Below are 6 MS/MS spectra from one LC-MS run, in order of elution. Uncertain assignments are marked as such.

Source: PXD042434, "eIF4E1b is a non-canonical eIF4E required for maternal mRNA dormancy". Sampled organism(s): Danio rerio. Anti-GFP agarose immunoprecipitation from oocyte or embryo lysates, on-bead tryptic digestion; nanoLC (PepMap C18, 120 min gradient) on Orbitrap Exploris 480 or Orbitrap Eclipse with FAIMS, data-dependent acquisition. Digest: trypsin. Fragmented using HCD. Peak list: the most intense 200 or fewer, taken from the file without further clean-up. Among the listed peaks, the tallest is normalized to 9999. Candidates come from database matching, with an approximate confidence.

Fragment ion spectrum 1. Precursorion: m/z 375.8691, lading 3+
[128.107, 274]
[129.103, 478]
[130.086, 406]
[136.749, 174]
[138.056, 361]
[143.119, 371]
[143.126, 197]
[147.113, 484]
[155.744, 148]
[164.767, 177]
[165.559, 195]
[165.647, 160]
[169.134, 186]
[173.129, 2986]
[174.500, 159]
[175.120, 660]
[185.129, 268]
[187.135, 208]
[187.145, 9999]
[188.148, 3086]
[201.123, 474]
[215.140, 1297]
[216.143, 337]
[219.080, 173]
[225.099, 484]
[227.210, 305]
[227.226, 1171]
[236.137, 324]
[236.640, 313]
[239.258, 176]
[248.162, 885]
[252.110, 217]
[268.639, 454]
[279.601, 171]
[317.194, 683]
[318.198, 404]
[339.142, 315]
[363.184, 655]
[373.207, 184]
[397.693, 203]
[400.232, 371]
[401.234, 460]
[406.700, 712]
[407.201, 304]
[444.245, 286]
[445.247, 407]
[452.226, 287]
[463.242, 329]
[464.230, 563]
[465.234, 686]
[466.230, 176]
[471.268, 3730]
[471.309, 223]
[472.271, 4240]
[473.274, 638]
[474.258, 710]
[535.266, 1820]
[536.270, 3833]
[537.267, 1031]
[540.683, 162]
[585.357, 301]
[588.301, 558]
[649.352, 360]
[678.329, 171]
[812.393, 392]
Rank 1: TVISHNPETK
Chance of being right: 99%
Mods: none
Precursor error: +2.6 ppm
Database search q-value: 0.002
Protein's organism: Danio rerio
Explained peaks:
129.103  y1-H2O
130.086  y1-NH3
147.113  y1
173.129  a2
201.123  b2
248.162  y2
363.184  y6 2+
397.693  y7-H2O 2+
406.700  y7 2+
407.201  y7 2+ isotope
463.242  y8 2+
474.258  y4
588.301  y5
812.393  y7

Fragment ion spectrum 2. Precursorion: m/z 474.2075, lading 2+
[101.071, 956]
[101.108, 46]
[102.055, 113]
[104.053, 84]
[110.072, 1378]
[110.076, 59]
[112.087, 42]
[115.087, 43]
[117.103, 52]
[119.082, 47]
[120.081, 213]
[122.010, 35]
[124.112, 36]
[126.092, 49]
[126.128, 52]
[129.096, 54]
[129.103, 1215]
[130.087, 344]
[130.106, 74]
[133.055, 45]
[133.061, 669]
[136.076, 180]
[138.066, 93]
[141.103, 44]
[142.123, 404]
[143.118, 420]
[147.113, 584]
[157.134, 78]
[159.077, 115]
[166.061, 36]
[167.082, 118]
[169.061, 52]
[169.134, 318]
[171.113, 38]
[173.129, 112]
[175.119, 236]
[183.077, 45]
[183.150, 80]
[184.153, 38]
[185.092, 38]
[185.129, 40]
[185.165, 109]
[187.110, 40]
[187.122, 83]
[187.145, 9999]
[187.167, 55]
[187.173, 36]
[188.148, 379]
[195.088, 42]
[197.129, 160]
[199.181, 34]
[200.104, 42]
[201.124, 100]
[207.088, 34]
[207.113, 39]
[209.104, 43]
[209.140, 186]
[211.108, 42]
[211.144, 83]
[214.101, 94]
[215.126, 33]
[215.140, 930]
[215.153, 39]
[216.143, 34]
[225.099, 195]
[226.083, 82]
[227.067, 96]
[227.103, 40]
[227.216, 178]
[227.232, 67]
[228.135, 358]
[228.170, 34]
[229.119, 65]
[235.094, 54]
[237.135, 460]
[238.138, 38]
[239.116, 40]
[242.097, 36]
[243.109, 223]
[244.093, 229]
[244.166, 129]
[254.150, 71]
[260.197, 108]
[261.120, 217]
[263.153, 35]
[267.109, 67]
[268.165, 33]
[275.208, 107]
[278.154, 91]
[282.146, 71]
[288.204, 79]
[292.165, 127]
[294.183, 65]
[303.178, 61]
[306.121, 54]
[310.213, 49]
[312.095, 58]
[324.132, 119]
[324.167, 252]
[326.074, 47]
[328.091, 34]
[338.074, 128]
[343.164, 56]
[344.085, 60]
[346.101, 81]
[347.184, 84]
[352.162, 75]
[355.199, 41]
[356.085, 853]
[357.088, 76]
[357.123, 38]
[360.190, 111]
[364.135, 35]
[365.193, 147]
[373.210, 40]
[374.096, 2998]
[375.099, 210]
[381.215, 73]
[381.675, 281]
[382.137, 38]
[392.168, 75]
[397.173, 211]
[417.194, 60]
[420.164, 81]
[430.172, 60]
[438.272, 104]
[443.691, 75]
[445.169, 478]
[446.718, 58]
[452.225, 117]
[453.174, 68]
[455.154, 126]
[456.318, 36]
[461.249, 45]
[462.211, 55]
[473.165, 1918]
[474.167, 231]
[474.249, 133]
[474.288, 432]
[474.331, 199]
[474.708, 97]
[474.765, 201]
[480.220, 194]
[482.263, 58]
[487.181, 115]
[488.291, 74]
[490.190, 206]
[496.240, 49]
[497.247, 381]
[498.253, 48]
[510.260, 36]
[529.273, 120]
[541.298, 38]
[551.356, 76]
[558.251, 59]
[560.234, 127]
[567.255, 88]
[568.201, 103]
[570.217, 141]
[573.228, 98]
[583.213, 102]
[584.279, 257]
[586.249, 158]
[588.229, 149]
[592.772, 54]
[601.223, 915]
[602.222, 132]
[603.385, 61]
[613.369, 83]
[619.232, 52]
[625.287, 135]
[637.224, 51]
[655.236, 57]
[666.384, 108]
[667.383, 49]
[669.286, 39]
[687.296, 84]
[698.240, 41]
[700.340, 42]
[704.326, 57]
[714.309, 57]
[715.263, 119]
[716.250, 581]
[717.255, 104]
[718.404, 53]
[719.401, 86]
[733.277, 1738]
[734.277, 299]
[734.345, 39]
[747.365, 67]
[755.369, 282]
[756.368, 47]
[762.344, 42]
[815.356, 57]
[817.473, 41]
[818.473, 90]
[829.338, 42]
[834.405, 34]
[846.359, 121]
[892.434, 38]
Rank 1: TIC[+45.9877]SHVQN
Chance of being right: 90%
Protein's organism: Danio rerio
Explained peaks:
101.071  immonium Q
110.072  immonium H
133.061  y1
187.145  a2
188.148  a2 isotope
197.129  b2-H2O
207.088  int. SH-H2O
209.140  int. HV-CO
215.140  b2
216.143  b2 isotope
225.099  int. SH
228.135  int. VQ
237.135  int. HV
238.138  int. HV isotope
243.109  y2-H2O
244.093  y2-NH3
261.120  y2
324.167  int. SHV
343.164  y3-NH3
356.085  int. C[+45.9877]SH-H2O
357.088  int. C[+45.9877]SH-H2O isotope
360.190  y3
364.135  b3
365.193  int. HVQ
374.096  int. C[+45.9877]SH
375.099  int. C[+45.9877]SH isotope
452.225  int. SHVQ
473.165  int. C[+45.9877]SHV
474.167  int. C[+45.9877]SHV isotope
480.220  y4-NH3
487.181  int. IC[+45.9877]SH
497.247  y4
498.253  y4 isotope
560.234  a5
567.255  y5-NH3
570.217  b5-H2O
584.279  y5
588.229  b5
669.286  b6-H2O
687.296  b6
715.263  y6-H2O
716.250  y6-NH3
717.255  y6-NH3 isotope
733.277  y6
734.277  y6 isotope
815.356  b7
829.338  y7-NH3
846.359  y7

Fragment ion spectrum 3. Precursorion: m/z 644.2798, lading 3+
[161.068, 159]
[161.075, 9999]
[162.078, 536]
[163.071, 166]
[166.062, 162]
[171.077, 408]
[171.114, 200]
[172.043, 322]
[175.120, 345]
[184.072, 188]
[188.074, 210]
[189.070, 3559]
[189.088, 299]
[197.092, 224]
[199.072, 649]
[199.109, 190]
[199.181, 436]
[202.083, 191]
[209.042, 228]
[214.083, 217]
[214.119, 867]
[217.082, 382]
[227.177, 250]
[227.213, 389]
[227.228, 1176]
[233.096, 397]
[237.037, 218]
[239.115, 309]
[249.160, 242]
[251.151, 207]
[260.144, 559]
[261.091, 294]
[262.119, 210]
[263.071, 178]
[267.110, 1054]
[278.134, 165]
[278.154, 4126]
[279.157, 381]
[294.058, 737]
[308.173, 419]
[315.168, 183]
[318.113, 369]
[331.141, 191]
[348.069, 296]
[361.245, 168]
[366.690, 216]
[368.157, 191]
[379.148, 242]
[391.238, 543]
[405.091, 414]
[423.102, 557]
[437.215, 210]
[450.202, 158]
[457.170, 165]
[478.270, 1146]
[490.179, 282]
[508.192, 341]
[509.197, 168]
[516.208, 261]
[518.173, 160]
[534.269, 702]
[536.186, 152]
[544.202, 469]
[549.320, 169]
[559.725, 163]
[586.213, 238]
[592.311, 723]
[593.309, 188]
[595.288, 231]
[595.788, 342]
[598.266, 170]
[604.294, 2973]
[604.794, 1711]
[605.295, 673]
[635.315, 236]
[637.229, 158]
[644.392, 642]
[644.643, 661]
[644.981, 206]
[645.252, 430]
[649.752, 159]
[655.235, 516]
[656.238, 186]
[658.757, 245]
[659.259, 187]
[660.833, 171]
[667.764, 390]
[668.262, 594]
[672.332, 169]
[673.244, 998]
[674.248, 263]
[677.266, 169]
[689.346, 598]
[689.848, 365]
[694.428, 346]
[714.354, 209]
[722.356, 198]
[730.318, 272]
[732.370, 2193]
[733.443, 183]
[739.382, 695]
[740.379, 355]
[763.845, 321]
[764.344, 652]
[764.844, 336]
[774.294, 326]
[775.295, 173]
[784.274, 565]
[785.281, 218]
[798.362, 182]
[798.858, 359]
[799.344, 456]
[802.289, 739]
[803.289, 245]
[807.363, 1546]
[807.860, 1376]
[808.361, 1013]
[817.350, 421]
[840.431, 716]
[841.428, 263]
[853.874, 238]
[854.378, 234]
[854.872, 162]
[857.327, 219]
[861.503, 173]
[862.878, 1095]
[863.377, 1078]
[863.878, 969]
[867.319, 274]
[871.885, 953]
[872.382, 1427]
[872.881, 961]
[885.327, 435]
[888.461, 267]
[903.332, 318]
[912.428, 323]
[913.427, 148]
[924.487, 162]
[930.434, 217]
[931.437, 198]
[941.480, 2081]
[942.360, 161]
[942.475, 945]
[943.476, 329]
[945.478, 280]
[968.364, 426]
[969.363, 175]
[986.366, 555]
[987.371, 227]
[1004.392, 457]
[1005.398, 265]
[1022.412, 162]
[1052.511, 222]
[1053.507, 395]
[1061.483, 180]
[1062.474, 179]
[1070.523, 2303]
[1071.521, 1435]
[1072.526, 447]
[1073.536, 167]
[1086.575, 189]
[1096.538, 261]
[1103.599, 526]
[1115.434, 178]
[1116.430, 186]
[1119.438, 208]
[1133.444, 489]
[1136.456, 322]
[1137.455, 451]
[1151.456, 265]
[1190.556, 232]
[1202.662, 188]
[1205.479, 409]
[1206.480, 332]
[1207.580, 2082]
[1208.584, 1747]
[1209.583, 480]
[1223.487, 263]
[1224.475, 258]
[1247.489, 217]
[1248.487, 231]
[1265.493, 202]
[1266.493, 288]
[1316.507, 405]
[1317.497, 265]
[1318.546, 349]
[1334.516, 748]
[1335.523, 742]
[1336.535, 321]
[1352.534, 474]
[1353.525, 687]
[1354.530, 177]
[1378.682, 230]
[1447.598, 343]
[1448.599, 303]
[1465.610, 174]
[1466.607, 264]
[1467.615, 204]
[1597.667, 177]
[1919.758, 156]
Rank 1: GMESC[+45.9877]GIHETTFNSIMK
Chance of being right: 90%
Explained peaks:
161.075  a2
162.078  a2 isotope
171.114  int. GI
184.072  int. NS-H2O
189.070  b2
189.088  int. ES-CO
199.072  int. ES-H2O
202.083  int. NS
209.042  int. SC[+45.9877]-CO
217.082  int. ES
233.096  int. ME-CO
237.037  int. SC[+45.9877]
239.115  int. HE-CO
251.151  int. IH
260.144  y2-H2O
261.091  int. ME
262.119  int. FN
267.110  int. HE
278.154  y2
279.157  y2 isotope
294.058  int. SC[+45.9877]G
308.173  int. GIH
315.168  int. NSI
318.113  b3
368.157  int. HET
391.238  y3
423.102  int. ESC[+45.9877]G
437.215  int. GIHE
450.202  int. TFNS
457.170  int. C[+45.9877]GIH
478.270  y4
592.311  y5
593.309  y5 isotope
595.288  y10-H2O 2+
604.294  y10 2+
604.794  y10 2+ isotope
605.295  y10 2+ 2nd isotope
660.833  y11 2+
689.346  y12 2+
689.848  y12 2+ isotope
722.356  y6-NH3
739.382  y6
740.379  y6 isotope
763.845  y13 2+
798.362  y14-H2O 2+
807.363  y14 2+
807.860  y14 2+ isotope
808.361  y14 2+ 2nd isotope
840.431  y7
841.428  y7 isotope
862.878  y15-H2O 2+
863.377  y15-H2O 2+ isotope
863.878  y15-H2O 2+ 2nd isotope
871.885  y15 2+
872.382  y15 2+ isotope
872.881  y15 2+ 2nd isotope
941.480  y8
1052.511  y9-H2O
1070.523  y9
1071.521  y9 isotope
1072.526  y9 2nd isotope
1073.536  y9 3rd isotope
1190.556  y10-NH3
1207.580  y10
1208.584  y10 isotope
1209.583  y10 2nd isotope

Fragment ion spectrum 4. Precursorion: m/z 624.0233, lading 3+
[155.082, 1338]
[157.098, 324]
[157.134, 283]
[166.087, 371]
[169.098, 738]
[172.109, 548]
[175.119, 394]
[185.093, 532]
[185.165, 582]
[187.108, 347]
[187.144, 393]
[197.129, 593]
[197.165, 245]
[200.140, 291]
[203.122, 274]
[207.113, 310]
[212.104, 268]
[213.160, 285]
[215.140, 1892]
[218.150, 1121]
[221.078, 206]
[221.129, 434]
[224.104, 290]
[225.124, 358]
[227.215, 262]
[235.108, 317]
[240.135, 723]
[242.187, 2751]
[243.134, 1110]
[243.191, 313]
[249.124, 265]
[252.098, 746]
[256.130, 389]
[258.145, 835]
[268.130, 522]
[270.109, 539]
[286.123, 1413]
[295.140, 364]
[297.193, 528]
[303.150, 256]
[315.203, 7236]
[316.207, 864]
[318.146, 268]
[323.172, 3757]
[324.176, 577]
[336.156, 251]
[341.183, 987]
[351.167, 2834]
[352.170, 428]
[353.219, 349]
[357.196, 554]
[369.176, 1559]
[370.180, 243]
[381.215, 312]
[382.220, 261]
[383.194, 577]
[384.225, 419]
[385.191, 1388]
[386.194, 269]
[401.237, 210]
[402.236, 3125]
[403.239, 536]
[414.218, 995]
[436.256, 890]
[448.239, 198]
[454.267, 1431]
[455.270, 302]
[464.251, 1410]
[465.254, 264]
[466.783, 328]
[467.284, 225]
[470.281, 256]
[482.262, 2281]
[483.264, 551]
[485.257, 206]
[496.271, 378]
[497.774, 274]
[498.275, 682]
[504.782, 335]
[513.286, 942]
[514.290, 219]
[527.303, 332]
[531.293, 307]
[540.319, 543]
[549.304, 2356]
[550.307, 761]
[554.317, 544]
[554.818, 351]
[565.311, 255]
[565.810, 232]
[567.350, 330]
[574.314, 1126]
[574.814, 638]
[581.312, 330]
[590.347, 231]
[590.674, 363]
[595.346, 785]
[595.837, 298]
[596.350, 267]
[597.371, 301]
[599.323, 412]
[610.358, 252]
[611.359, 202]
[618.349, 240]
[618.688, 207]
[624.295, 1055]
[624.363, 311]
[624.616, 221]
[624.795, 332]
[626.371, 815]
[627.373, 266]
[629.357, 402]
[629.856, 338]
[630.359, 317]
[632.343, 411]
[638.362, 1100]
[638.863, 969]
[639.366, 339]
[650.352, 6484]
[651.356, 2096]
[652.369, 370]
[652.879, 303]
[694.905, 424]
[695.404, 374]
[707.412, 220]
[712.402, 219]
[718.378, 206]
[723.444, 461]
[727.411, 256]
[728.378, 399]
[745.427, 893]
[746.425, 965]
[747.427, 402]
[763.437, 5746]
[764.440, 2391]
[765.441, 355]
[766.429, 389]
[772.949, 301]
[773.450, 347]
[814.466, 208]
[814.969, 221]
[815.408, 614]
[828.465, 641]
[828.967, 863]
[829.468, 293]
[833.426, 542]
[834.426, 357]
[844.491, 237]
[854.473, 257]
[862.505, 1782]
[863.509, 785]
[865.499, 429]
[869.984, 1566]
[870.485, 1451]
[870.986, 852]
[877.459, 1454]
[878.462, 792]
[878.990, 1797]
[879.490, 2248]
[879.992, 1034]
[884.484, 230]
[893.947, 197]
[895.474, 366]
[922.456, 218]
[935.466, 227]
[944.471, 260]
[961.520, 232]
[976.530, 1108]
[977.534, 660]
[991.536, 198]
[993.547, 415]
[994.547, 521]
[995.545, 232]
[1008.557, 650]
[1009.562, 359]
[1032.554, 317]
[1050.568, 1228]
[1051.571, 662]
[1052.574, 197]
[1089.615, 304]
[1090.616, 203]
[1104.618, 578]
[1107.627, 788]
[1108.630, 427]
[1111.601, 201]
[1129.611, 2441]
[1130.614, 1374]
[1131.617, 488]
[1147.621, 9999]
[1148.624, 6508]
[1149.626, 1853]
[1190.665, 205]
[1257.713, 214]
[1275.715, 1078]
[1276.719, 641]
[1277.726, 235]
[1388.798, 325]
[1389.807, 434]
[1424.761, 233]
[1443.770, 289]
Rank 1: IET[Dehydrated]GVLKPGMVLTFSPAK
Chance of being right: 75%
Alternatives: IE[Dehydrated]TGVLKPGMVLTFSPAK (confidence 10%); something else (confidence 15%)
Protein's organism: Danio rerio
Explained peaks (best match):
155.082  int. PG
157.098  int. GV
169.098  int. PA
185.093  int. SP
185.165  int. VL-CO
200.140  y2-H2O
207.113  int. FS-CO
213.160  int. VL
215.140  a2
218.150  y2
221.129  int. TF-CO
225.124  b2-H2O
235.108  int. FS
240.135  int. T[Dehydrated]GV
242.187  int. LK
243.134  b2
243.191  int. LK isotope
249.124  int. TF
252.098  int. ET[Dehydrated]G-H2O
256.130  int. SPA
270.109  int. ET[Dehydrated]G
286.123  int. PGM
297.193  y3-H2O
315.203  y3
316.207  y3 isotope
318.146  int. TFS-H2O
336.156  int. TFS
353.219  b7-H2O 2+
369.176  int. ET[Dehydrated]GV
370.180  int. ET[Dehydrated]GV isotope
383.194  b4
384.225  y4-H2O
385.191  int. PGMV
386.194  int. PGMV isotope
402.236  y4
403.239  y4 isotope
414.218  int. KPGM
454.267  a5
455.270  a5 isotope
464.251  b5-H2O
465.254  b5-H2O isotope
482.262  b5
483.264  b5 isotope
496.271  b10-NH3 2+
498.275  int. PGMVL
504.782  b10 2+
531.293  y5-H2O
549.304  y5
550.307  y5 isotope
554.317  b11 2+
554.818  b11 2+ isotope
565.311  y11-H2O 2+
565.810  y11-H2O 2+ isotope
567.350  a6
574.314  y11 2+
574.814  y11 2+ isotope
595.346  b6
596.350  b6 isotope
599.323  int. PGMVLT
618.349  prec-NH3 3+
618.688  prec-NH3 3+ isotope
629.357  y12-H2O 2+
629.856  y12-H2O 2+ isotope
630.359  y12-H2O 2+ 2nd isotope
632.343  y6-H2O
638.362  y12 2+
638.863  y12 2+ isotope
639.366  y12 2+ 2nd isotope
650.352  y6
651.356  y6 isotope
694.905  y13 2+
695.404  y13 2+ isotope
723.444  b7
745.427  y7-H2O
763.437  y7
764.440  y7 isotope
765.441  y7 2nd isotope
772.949  y15 2+
773.450  y15 2+ isotope
814.466  y16 2+
814.969  y16 2+ isotope
844.491  y8-H2O
862.505  y8
863.509  y8 isotope
869.984  y17-H2O 2+
870.485  y17-H2O 2+ isotope
870.986  y17-H2O 2+ 2nd isotope
878.990  y17 2+
879.490  y17 2+ isotope
879.992  y17 2+ 2nd isotope
991.536  b10-NH3
993.547  y9
1008.557  b10
1009.562  b10 isotope
1032.554  y10-H2O
1050.568  y10
1051.571  y10 isotope
1052.574  y10 2nd isotope
1089.615  b11-H2O
1090.616  b11-H2O isotope
1107.627  b11
1108.630  b11 isotope
1129.611  y11-H2O
1130.614  y11-H2O isotope
1131.617  y11-H2O 2nd isotope
1147.621  y11
1148.624  y11 isotope
1149.626  y11 2nd isotope
1257.713  y12-H2O
1275.715  y12
1276.719  y12 isotope
1277.726  y12 2nd isotope
1388.798  y13
1389.807  y13 isotope

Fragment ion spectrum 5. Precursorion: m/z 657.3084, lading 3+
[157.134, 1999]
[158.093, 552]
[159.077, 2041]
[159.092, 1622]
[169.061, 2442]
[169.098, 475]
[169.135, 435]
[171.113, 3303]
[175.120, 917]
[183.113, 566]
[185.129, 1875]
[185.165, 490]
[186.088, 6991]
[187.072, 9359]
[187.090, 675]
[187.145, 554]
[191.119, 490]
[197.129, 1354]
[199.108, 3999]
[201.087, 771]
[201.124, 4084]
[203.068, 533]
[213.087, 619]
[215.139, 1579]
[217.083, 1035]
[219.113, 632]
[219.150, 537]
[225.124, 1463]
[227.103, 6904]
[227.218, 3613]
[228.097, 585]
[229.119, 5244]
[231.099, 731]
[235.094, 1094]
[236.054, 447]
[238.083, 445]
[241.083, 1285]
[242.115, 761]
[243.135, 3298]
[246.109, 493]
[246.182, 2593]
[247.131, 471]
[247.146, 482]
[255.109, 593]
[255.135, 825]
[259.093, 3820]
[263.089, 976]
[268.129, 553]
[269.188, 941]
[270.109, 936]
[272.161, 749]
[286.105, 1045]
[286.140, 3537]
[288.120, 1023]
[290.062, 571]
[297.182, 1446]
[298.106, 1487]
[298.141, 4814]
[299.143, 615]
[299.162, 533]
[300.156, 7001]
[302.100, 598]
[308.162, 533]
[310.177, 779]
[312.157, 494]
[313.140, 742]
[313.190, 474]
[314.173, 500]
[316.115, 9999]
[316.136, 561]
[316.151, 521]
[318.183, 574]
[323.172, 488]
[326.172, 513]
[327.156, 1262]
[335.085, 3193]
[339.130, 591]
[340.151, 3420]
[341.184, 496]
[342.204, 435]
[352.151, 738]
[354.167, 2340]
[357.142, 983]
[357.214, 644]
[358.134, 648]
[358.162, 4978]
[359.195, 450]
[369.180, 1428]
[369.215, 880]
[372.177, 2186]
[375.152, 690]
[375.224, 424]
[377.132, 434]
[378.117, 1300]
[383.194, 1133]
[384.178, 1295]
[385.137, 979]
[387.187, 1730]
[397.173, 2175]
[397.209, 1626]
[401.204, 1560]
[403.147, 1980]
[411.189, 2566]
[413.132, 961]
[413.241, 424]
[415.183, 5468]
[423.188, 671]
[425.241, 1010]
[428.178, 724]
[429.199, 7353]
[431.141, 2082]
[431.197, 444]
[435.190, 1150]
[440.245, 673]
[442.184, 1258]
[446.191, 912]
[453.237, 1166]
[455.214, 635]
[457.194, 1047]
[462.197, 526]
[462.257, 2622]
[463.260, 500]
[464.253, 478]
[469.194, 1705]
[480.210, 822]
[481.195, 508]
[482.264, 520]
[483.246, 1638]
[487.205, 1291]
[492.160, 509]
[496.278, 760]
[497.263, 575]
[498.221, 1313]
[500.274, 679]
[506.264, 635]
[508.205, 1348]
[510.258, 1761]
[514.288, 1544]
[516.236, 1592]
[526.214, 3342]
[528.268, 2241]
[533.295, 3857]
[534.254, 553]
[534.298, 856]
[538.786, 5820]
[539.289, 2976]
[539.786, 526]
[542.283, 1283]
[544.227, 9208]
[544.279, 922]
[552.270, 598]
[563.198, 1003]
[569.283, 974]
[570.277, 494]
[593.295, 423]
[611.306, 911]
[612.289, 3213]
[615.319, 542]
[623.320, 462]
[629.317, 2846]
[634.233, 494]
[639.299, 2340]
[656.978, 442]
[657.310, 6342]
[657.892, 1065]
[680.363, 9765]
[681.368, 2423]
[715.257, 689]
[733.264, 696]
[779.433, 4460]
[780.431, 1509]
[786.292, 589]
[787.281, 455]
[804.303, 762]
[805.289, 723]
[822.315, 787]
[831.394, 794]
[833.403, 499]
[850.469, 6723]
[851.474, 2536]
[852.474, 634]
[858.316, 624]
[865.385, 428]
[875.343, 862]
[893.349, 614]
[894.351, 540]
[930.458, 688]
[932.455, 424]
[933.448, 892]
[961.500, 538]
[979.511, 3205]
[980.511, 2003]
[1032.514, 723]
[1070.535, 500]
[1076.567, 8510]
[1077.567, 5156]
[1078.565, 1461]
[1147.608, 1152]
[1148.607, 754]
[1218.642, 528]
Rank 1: ANC[+45.9877]IDSTAAPEAVFASEVK via the M+1 peak
Chance of being right: 90%
Protein's organism: Danio rerio
Explained peaks:
158.093  a2
169.061  b2-NH3
186.088  b2
187.090  b2 isotope
246.182  y2
270.109  int. ASE-H2O
288.120  int. ASE
298.141  int. APE
299.143  int. APE isotope
300.156  int. EAV
316.151  int. IDS
318.183  int. AVF
335.085  b3
341.184  int. TAAP
357.214  y3-H2O
369.180  int. AAPE
375.152  int. DSTA
375.224  y3
377.132  int. NC[+45.9877]I
378.117  int. C[+45.9877]ID
387.187  int. ASEV
397.209  int. PEAV
431.141  b4-NH3
435.190  int. FASE
462.257  y4
463.260  y4 isotope
492.160  int. NC[+45.9877]ID
533.295  y5
534.298  y5 isotope
538.786  y10 2+
539.289  y10 2+ isotope
539.786  y10 2+ 2nd isotope
544.279  int. PEAVF
563.198  b5
615.319  int. PEAVFA
656.978  prec 3+
657.310  prec 3+ isotope
680.363  y6
681.368  y6 isotope
733.264  b7-H2O
779.433  y7
780.431  y7 isotope
804.303  b8-H2O
805.289  b8-NH3
822.315  b8
850.469  y8
851.474  y8 isotope
852.474  y8 2nd isotope
875.343  b9-H2O
893.349  b9
894.351  b9 isotope
961.500  y9-H2O
979.511  y9
980.511  y9 isotope
1076.567  y10
1077.567  y10 isotope
1078.565  y10 2nd isotope
1147.608  y11
1148.607  y11 isotope
1218.642  y12

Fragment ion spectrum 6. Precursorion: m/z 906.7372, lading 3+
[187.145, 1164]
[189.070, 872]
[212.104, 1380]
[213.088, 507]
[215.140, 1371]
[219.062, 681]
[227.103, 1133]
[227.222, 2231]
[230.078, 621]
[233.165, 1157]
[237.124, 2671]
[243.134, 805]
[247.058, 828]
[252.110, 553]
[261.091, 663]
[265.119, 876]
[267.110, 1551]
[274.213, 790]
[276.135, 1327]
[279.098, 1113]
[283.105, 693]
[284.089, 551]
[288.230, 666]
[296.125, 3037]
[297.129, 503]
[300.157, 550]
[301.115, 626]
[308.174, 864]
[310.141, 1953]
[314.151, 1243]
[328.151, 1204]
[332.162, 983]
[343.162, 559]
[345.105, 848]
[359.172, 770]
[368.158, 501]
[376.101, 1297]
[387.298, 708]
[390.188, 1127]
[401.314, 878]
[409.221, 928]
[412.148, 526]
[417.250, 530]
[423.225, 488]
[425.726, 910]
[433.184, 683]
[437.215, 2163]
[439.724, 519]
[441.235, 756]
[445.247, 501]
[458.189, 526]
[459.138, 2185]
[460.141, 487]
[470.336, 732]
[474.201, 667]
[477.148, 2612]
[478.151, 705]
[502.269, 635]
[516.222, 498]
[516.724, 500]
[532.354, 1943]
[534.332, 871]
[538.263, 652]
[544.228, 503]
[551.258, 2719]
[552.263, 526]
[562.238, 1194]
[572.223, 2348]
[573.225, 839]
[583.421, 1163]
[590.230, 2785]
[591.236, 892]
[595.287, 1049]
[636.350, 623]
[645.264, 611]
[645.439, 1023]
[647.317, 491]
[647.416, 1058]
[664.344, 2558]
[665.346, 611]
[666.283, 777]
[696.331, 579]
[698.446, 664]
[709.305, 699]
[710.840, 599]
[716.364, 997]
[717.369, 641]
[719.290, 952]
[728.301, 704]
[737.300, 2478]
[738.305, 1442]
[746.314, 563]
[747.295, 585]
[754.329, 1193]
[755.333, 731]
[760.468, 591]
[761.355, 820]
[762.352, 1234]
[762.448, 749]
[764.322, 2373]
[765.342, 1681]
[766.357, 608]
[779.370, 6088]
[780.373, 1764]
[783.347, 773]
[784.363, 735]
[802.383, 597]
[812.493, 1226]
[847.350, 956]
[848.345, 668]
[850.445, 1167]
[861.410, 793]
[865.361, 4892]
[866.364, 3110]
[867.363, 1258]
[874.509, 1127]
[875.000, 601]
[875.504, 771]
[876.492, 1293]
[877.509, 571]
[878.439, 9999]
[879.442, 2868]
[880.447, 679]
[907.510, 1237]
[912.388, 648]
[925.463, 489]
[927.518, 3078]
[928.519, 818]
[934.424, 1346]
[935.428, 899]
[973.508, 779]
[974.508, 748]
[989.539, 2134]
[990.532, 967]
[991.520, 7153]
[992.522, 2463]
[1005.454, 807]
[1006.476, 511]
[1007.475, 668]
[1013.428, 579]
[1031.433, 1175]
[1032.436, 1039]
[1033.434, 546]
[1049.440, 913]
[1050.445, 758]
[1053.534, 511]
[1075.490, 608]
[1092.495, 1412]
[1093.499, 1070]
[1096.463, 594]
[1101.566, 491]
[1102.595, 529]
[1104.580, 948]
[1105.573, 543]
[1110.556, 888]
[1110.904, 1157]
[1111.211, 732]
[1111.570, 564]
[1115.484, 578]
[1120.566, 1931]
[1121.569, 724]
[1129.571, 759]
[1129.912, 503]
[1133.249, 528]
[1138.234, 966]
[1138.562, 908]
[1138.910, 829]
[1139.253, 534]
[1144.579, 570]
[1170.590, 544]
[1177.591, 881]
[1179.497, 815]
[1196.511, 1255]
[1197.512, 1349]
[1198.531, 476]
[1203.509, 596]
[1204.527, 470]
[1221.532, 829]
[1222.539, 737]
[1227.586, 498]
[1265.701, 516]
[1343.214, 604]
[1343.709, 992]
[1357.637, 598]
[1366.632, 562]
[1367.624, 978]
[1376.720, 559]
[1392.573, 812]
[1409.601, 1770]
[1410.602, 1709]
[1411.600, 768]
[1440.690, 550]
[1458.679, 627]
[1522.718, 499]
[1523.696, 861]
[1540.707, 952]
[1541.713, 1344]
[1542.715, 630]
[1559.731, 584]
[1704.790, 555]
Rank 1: C[+45.9877]PETLFQPSFIGMESAGIHETTYN
Chance of being right: 90%
Explained peaks:
219.062  a2
247.058  b2
279.098  y2-NH3
296.125  y2
297.129  y2 isotope
308.174  int. GIH
310.141  int. PET-H2O
314.151  int. PSF-H2O
328.151  int. PET
332.162  int. PSF
368.158  int. HET
376.101  b3
437.215  int. GIHE
441.235  int. PETL
445.247  int. PSFI
459.138  b4-H2O
460.141  b4-H2O isotope
477.148  b4
478.151  b4 isotope
502.269  int. PSFIG
562.238  a5
572.223  b5-H2O
573.225  b5-H2O isotope
590.230  b5
591.236  b5 isotope
709.305  a6
716.364  int. PETLFQ
717.369  int. PETLFQ isotope
719.290  b6-H2O
737.300  b6
738.305  b6 isotope
746.314  y6-H2O
747.295  y6-NH3
764.322  y6
847.350  b7-H2O
865.361  b7
866.364  b7 isotope
867.363  b7 2nd isotope
934.424  y8
935.428  y8 isotope
1005.454  y9
1031.433  b9-H2O
1032.436  b9-H2O isotope
1033.434  b9-H2O 2nd isotope
1049.440  b9
1050.445  b9 isotope
1092.495  y10
1093.499  y10 isotope
1179.497  b10-NH3
1196.511  b10
1197.512  b10 isotope
1221.532  y11
1222.539  y11 isotope
1366.632  b12
1392.573  y13-NH3
1409.601  y13
1410.602  y13 isotope
1411.600  y13 2nd isotope